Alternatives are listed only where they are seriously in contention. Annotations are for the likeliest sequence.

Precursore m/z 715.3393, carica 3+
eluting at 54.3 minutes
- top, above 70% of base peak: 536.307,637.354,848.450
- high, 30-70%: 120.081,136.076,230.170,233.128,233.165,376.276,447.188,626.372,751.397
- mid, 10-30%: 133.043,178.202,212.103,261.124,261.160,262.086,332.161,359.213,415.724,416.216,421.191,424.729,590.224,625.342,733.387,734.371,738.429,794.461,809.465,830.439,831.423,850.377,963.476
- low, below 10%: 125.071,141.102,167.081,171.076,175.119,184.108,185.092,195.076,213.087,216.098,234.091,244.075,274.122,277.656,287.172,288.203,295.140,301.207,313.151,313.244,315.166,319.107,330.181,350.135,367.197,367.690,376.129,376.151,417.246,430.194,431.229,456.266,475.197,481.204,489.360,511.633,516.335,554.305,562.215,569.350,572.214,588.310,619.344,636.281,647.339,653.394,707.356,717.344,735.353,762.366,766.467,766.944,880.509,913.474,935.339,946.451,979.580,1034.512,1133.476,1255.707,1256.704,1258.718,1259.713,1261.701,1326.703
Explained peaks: imm. F at 120.08, imm. C(cam) at 133.04, imm. Y at 136.08, internal PN-28 at 184.11, internal DP-28 at 185.09, internal PN at 212.10, internal DP at 213.09, internal NT at 216.10, cleaved tag at 230.17, internal PY-28 at 233.13, a2 at 233.17, internal C[Carbamidomethyl]T-28 at 234.09, internal C[Carbamidomethyl]T-18 at 244.08, internal PY at 261.12, b2 at 261.16, internal C[Carbamidomethyl]T at 262.09, internal LC[Carbamidomethyl] at 274.12, internal PNT-18 at 295.14, internal PNT at 313.15, internal TGGV at 315.17, internal C[Carbamidomethyl]TG at 319.11, internal PYA at 332.16, internal YAD at 350.14, y4-18(2+) at 367.20, y4-17(2+) at 367.69, internal NTC[Carbamidomethyl] at 376.13, internal DPY at 376.15, y1 at 376.28, y5-18(2+) at 415.72, y5-17(2+) at 416.22, b3 at 421.19, y5(2+) at 424.73, internal DPYA at 447.19, y2 at 536.31, y3-18 at 619.34, b6 at 636.28, y3 at 637.35, a7 at 707.36, b7-18 at 717.34, y4-18 at 733.39, y4-17 at 734.37, b7 at 735.35, y4 at 751.40, y5-18 at 830.44, y5-17 at 831.42, y5 at 848.45, b8 at 850.38, y6-17 at 946.45, y6 at 963.48, y7 at 1034.51
Best match: FLC[Carbamidomethyl]TGGVDPYADPNTC[Carbamidomethyl]K[TMT6plex]
Confidence: 0.99
Modifications: carbamidomethylation on C3, carbamidomethylation on C16 and a TMT 6/10/11-plex tag on K17 | Monoisotopic mass: 2142.9917 Da | Share of listed intensity explained: 73% | Backbone bonds with an ion: 12 of 16 | Precursor neutral mass: 2142.996 Da

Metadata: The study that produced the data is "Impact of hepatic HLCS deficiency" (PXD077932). Source species: Mus musculus. Sample details: run type: fraction series; material: liver; genotype: Hlcs floxed; time: 24 h fasted; tmt mix: eGFP-injected control and iCre-injected Hlcs liver knockout; fraction: 15. The proteins were cleaved with trypsin. Fragmentation was carried out by HCD, with Orbitrap Fusion Lumos as the instrument.